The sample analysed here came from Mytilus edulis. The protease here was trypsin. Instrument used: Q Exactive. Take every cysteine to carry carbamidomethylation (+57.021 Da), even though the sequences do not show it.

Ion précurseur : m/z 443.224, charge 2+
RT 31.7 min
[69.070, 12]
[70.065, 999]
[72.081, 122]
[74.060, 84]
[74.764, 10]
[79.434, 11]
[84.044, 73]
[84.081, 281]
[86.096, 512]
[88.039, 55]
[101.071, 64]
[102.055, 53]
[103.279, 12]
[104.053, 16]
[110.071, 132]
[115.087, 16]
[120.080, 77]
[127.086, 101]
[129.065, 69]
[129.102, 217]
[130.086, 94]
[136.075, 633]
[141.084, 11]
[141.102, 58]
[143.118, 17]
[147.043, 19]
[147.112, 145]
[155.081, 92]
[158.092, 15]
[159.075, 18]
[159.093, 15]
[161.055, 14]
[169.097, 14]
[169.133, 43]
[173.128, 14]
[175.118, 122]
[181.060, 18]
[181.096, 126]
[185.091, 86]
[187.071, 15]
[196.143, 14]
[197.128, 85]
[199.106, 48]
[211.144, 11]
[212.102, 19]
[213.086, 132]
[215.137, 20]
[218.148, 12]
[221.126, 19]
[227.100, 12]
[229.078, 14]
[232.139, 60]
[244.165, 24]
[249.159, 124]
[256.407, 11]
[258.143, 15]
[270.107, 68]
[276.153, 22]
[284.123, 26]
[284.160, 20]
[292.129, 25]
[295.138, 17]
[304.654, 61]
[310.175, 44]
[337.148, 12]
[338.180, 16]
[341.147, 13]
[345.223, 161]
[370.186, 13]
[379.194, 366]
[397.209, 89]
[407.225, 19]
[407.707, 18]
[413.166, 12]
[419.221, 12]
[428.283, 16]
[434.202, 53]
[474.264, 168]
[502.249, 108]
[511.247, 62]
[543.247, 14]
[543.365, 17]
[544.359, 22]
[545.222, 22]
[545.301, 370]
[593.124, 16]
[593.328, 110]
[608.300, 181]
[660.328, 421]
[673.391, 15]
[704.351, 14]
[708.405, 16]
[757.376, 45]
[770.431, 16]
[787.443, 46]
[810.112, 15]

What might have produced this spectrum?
{"AGPDAELGR": "99%"}

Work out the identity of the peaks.
imm P = 70.065, imm E-18 = 84.044, imm L/I = 86.096, imm D = 88.039, a2 = 101.071, imm E = 102.055, int. GP-28 = 127.086, b2 = 129.065, int. GP = 155.081, y1-17 = 158.092, int. DA-28 = 159.075, y1 = 175.118, int. PD-28 = 185.091, int. DA = 187.071, int. PD = 213.086, y2 = 232.139, int. GPD = 270.107, int. PDA = 284.123, b4 = 341.147, y3 = 345.223, y7-18^2 = 370.186, y7^2 = 379.194, y8^2 = 407.707, int. PDAE = 413.166, y4 = 474.264, y5 = 545.301, y6 = 660.328, y7 = 757.376

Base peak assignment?
The annotation at m/z 70.065 is imm P, which stands for the immonium ion of proline.

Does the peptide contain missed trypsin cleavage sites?
No.

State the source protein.
3'(2'),5'-bisphosphate nucleotidase 1 (MEDL_40143, A0A8S3TD23), residues 159 to 167.

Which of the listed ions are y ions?
y1, y2, y3, y4, y5, y6, y7 and y8.